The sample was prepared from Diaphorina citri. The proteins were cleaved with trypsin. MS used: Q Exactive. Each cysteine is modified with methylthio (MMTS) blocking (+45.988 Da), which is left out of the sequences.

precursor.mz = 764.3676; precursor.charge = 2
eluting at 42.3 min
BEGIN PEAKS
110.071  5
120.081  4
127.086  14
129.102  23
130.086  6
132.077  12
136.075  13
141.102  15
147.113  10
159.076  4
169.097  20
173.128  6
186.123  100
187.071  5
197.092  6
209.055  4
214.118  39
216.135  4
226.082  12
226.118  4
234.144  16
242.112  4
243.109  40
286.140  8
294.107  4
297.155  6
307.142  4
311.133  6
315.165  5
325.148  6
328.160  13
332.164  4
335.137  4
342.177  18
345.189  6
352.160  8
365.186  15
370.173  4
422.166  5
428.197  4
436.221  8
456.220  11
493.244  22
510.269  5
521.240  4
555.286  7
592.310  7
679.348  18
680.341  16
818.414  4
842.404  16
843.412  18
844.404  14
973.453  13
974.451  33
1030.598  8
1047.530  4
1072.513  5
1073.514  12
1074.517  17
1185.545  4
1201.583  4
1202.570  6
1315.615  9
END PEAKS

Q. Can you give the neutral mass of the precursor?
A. Subtract 1.00728 from the m/z and multiply the result by 2: 1526.721 Da.

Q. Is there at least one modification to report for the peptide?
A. No modifications to list.

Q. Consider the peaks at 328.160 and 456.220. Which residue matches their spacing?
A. The distance between the peaks is 128.060, which fits the residue mass of glutamine (Q), 128.059.

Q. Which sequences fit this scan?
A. NVNQVMYSVGAMSK
Confidence: secure, 99%

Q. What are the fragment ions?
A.
a2+: 186.123
internal NQ: 243.109
b2+: 214.118
y1-H2O+: 129.102
y5+: 493.244
y7+: 679.348
internal VNQ: 342.177
y2+: 234.144
y8+: 842.404
y3+: 365.186
y9+: 973.453
b3+: 328.160
immonium Y: 136.075
b4+: 456.220
y1+: 147.113
y4+: 436.221
y6+: 592.310
b5+: 555.286
y1-NH3+: 130.086
b3-NH3+: 311.133
b2-NH3+: 197.092
internal SVGA: 315.165
y10+: 1072.513
y2-H2O+: 216.135

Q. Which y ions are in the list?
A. y1, y2, y3, y4, y5, y6, y7, y8, y9 and y10.

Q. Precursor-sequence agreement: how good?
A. Calc. m/z 764.3683, error -1.0 ppm.

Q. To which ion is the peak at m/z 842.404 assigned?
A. Ion y8+ is the peak at m/z 842.404: the last 8 residues (YSVGAMSK), charge 1+.